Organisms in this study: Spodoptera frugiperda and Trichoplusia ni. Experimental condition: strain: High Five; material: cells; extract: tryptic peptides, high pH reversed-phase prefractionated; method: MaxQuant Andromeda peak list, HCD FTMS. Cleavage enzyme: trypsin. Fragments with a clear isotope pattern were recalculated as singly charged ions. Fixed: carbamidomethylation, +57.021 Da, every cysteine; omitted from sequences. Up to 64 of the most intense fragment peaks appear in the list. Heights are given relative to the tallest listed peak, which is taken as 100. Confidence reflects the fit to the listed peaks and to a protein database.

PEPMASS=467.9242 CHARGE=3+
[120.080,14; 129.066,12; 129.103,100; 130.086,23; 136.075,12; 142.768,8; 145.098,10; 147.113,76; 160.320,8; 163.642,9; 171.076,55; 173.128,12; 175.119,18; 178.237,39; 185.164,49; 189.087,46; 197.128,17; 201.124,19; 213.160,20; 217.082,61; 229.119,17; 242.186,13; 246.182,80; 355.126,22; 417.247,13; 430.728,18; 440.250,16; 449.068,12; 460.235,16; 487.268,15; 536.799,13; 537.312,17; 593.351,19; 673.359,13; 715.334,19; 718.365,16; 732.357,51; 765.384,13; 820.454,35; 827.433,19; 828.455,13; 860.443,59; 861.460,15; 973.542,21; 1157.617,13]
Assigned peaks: {"147.113": "y1", "246.182": "y2", "732.357": "y6", "860.443": "y7", "430.728": "y7^2+", "973.542": "y8", "487.268": "y8^2+", "536.799": "y9^2+", "593.351": "y10^2+", "217.082": "b2", "129.103": "y1-H2O", "130.086": "y1-NH3", "715.334": "y6-NH3", "189.087": "a2", "185.164": "int IV-CO", "201.124": "int DI-CO", "213.160": "int IV", "229.119": "int DI", "242.186": "int LK"}
Sequences that fit:
1. TDIVLKQENDVK (prob. 0.99)
Precursor error: -0.2 ppm
Explained intensity: 62%
Bond coverage: 7 of 11
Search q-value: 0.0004
Protein match: Pre-mRNA-processing factor 39 isoform X1 (LOC113504863, A0A7E5WSK8)
Observed mass: 1400.751 Da
Order not shown by the fragments: T1-D2, Q7-D10